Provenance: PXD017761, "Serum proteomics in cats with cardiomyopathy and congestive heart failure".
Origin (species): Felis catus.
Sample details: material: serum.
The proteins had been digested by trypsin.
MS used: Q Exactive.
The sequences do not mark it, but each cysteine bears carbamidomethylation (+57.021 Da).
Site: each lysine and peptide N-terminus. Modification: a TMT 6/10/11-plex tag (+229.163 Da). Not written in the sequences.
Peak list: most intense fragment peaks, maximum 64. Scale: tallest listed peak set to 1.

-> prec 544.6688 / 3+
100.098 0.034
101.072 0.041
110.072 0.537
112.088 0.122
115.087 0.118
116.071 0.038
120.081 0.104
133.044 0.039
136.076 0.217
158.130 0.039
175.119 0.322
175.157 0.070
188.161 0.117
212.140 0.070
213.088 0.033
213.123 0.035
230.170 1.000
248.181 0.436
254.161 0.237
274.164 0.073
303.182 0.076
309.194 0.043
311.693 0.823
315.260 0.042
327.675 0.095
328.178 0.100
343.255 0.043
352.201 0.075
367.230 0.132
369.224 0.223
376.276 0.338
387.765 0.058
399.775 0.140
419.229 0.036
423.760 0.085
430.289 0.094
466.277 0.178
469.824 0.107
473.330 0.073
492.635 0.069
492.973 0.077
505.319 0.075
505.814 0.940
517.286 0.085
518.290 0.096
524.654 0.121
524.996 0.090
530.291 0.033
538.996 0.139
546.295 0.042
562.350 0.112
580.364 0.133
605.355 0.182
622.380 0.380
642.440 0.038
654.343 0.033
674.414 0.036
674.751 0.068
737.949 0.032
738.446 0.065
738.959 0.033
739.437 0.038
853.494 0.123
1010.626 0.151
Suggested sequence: LSIVRPDPRPPR, probability 99%
Elemental formula: C70[13C]4H127N22[15N]O18 | Calculated mass: 1630.9834 Da | Matched intensity: 52% | Organism: Felis catus | Specificity: one end was not made by the enzyme | Order not fixed by the main ion series: I3-V4, P6-D7, P8-R9
What each peak is: 112.088 -> immonium R-NH3, 175.119 -> y1, 230.170 -> whole tag, 254.161 -> y2-H2O, 303.182 -> y5-NH3^2, 311.693 -> y5^2, 315.260 -> a1, 343.255 -> b1, 352.201 -> y3-NH3, 369.224 -> y3, 399.775 -> b5^2, 430.289 -> b2, 505.814 -> b7^2, 538.996 -> prec-NH3^3, 605.355 -> y5-NH3, 622.380 -> y5, 642.440 -> b4, 1010.626 -> b7